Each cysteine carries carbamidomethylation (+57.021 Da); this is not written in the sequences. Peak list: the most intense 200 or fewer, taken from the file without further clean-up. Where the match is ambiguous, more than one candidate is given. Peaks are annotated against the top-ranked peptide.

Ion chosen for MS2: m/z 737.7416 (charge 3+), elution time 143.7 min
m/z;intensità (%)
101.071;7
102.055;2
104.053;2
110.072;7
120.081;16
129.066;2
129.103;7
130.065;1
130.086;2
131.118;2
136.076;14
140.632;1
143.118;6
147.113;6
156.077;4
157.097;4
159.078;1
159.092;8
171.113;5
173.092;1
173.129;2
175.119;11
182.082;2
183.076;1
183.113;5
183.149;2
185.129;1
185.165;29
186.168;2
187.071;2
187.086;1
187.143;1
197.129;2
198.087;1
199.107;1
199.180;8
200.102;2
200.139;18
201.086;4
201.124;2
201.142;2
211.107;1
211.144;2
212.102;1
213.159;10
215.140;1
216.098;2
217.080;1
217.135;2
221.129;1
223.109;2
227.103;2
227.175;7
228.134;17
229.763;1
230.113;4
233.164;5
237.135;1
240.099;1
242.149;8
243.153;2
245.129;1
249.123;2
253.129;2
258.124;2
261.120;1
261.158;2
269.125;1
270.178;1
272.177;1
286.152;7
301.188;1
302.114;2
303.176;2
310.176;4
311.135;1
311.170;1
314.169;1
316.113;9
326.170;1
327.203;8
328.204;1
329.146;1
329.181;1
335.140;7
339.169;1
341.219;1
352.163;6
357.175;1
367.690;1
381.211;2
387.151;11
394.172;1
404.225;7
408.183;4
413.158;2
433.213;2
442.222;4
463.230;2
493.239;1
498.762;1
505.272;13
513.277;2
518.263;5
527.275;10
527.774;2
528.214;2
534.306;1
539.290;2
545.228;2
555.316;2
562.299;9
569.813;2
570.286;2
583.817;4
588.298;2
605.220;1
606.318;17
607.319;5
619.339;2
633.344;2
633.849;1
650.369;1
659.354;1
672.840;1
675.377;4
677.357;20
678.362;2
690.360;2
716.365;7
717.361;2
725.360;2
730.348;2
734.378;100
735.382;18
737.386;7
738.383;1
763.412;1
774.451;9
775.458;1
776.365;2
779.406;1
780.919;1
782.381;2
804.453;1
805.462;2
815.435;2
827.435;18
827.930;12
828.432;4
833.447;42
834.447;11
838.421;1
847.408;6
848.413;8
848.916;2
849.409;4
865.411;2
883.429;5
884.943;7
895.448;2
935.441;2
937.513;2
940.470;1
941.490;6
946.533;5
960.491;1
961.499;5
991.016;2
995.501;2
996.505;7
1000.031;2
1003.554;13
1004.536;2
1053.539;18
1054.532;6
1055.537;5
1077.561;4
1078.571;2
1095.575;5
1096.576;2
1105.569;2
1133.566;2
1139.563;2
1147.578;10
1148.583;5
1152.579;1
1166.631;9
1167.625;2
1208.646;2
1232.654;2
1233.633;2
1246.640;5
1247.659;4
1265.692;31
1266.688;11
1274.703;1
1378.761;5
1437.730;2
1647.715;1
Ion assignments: 175.119 y1, 303.176 y2, 404.225 y3, 505.272 y4, 606.318 y5, 677.357 y6, 734.378 y7, 367.690 y7++, 833.447 y8, 946.533 y9, 1003.554 y10, 1274.703 y13, 1000.031 y19++, 213.159 b2, 675.377 b6, 774.451 b7, 937.513 b8, 1095.575 b10, 1208.646 b11, 1265.692 b12, 633.344 b12++, 1378.761 b13, 286.152 y2-NH3, 659.354 y6-H2O, 716.365 y7-H2O, 815.435 y8-H2O, 991.016 y19-H2O++, 1077.561 b10-H2O, 539.290 b10-H2O++, 1247.659 b12-H2O, 185.165 a2, 129.066 internal-GA, 129.103 internal-VG-CO, 143.118 internal-LG-CO, 157.097 internal-VG, 159.078 internal-GT, 171.113 internal-LG, 173.092 internal-AT, 183.149 internal-LP-CO, 187.143 internal-TL-CO, 197.129 internal-TL-H2O, 211.144 internal-LP, 212.102 internal-TQ-H2O, 215.140 internal-TL, 228.134 internal-VGA, 230.113 internal-TQ, 237.135 internal-HV, 270.178 internal-GIV, 326.170 internal-PID, 327.203 internal-GIVG, 329.181 internal-GTLG, 341.219 internal-IVGA, 352.163 internal-DHV, 463.230 internal-PIDH, 562.299 internal-PIDHV, 725.360 internal-PIDHVY, 101.071 imm. Q, 110.072 imm. H, 136.076 imm. Y, 186.168 a2 isotope, 328.204 internal-GIVG isotope, 607.319 y5 isotope, 633.849 b12++ isotope, 678.362 y6 isotope, 735.382 y7 isotope, 775.458 b7 isotope, 834.447 y8 isotope, 1078.571 b10-H2O isotope, 1096.576 b10 isotope, 1266.688 b12 isotope
Sequences that fit:
* VLPIDHVYGTLGIVGATTTQR (99%)
Elemental formula: C99H163N27O30; Cleavages seen: 15 of 20; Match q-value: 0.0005; Neutral mass: 2210.203 Da; Peptide ends: one end was not made by the enzyme; Stretches of unproven order: V1-L2, P3-H6, G9-T10

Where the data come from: The sample is from Homo sapiens. Label-free proteomic comparison of the two craniopharyngioma subtypes, adamantinomatous (ACP) and papillary (PCP), using frozen tumor tissue. Six ACP and six PCP tumors were each analysed by single-run LC-MS/MS to find subtype-associated protein changes. The sample: material: tumor tissue; clinical group: papillary craniopharyngioma. The proteins were cleaved with trypsin. Run on Q Exactive Plus, fragmented with HCD.